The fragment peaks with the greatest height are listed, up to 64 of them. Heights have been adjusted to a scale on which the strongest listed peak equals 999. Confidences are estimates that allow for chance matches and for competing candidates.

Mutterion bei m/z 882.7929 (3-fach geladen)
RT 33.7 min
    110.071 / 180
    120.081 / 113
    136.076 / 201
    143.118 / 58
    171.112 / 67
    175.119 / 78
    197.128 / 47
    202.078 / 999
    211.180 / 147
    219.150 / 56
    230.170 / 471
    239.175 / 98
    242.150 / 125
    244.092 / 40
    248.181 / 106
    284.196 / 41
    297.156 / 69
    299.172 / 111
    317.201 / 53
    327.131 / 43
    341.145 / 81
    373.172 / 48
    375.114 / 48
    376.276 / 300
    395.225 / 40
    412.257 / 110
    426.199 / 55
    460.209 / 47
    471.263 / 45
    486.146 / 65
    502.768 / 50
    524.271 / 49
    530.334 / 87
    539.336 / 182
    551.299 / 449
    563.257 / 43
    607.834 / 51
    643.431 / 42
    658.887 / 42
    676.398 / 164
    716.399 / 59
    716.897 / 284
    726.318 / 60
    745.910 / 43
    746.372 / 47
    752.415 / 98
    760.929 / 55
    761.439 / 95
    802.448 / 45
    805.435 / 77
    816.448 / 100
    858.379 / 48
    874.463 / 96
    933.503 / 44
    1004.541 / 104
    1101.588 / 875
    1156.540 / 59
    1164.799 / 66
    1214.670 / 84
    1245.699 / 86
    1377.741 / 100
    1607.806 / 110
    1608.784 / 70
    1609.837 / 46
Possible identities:
* LGIQLEQSGDDIYIPAQEHYK(tmt) (secure, 99%)
Modifications: a TMT 6/10/11-plex tag on K21 | Precursor error: +1.1 ppm | Intensity explained: 54% | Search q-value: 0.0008 | Precursor neutral mass: 2645.357 Da
Marked peaks: imm. H at 110.071 | imm. Y at 136.076 | a2 at 143.118 | b2 at 171.112 | cleaved tag at 230.170 | internal-IQ at 242.150 | b3 at 284.196 | internal-PAQ at 297.156 | internal-GIQ at 299.172 | internal-SGDD at 375.114 | y1 at 376.276 | b4-NH3 at 395.225 | b4 at 412.257 | internal-PAQE at 426.199 | y6^2+ at 502.768 | y2 at 539.336 | y7^2+ at 551.299 | internal-PAQEH at 563.257 | y8^2+ at 607.834 | y3 at 676.398 | internal-PAQEHY at 726.318 | y10^2+ at 745.910 | y4 at 805.435 | y5 at 933.503 | y6 at 1004.541 | y7 at 1101.588 | b11 at 1156.540 | y8 at 1214.670 | y9 at 1377.741

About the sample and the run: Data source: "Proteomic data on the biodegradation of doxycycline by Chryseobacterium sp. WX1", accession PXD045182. Sampled organism(s): Chryseobacterium sp. P567. Sample details: strain: WX1; material: cells; time: 24 h; medium: doxycycline degradation medium. The proteins were cleaved with trypsin. Instrument: Orbitrap Exploris 480 (fragmentation by HCD).